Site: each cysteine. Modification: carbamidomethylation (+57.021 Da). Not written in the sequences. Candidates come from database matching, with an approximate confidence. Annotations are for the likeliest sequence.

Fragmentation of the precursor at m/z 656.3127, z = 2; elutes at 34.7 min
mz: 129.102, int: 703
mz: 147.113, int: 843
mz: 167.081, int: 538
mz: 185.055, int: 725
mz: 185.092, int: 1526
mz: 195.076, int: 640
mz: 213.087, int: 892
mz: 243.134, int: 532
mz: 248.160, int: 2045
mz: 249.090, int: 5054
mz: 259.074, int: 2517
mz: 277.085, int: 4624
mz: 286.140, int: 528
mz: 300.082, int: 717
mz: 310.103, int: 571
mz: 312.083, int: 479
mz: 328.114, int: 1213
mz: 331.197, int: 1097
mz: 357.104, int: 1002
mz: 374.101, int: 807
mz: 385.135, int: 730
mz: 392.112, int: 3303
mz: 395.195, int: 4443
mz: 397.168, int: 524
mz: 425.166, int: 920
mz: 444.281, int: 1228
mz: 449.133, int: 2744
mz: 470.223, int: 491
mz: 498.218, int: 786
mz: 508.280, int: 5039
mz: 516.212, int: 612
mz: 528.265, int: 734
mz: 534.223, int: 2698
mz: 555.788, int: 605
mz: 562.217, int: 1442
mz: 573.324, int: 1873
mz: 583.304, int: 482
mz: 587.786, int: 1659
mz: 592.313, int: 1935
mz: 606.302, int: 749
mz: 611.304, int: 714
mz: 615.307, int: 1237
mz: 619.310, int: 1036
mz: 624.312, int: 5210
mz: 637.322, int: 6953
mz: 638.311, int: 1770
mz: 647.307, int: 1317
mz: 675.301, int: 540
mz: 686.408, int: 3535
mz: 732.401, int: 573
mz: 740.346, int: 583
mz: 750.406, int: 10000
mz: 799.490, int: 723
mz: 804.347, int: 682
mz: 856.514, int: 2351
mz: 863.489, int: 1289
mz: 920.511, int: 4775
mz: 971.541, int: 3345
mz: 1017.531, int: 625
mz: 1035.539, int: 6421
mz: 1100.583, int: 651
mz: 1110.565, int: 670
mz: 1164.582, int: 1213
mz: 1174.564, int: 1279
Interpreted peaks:
* 147.113 = y1
* 248.160 = y2
* 395.195 = y3
* 508.280 = y4
* 637.322 = y5
* 750.406 = y6
* 863.489 = y7
* 920.511 = y8
* 1035.539 = y9
* 1164.582 = y10
* 277.085 = b2
* 392.112 = b3
* 449.133 = b4
* 562.217 = b5
* 675.301 = b6
* 804.347 = b7
* 129.102 = y1-H2O
* 331.197 = y3-CH4SO
* 444.281 = y4-CH4SO
* 573.324 = y5-CH4SO
* 619.310 = y5-H2O
* 686.408 = y6-CH4SO
* 732.401 = y6-H2O
* 799.490 = y7-CH4SO
* 856.514 = y8-CH4SO
* 971.541 = y9-CH4SO
* 1017.531 = y9-H2O
* 1100.583 = y10-CH4SO
* 213.087 = b2-CH4SO
* 259.074 = b2-H2O
* 328.114 = b3-CH4SO
* 374.101 = b3-H2O
* 385.135 = b4-CH4SO
* 498.218 = b5-CH4SO
* 611.304 = b6-CH4SO
* 740.346 = b7-CH4SO
* 249.090 = a2
* 534.223 = a5
* 624.312 = prec-CH4SO++
* 647.307 = prec-H2O++
* 243.134 = int(LE)
* 286.140 = int(DGL)
Sequences that fit:
1. M[Oxidation]EDGLLEIM[Oxidation]TK (confidence 99%)
Mods: oxidation on M1 and oxidation on M9
Elemental formula: C54H94N12O21S2
Calculated monoisotopic mass: 1310.6098 Da
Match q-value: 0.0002
Observed mass: 1310.611 Da
Stretches of unproven order: none

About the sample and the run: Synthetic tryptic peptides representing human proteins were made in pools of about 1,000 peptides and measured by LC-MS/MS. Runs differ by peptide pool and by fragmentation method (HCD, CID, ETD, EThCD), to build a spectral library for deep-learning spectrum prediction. Experimental condition: run type: standard; material: synthetic tryptic peptide pool. Instrument: Orbitrap Fusion ETD, HCD. The sample consists of synthetic peptides.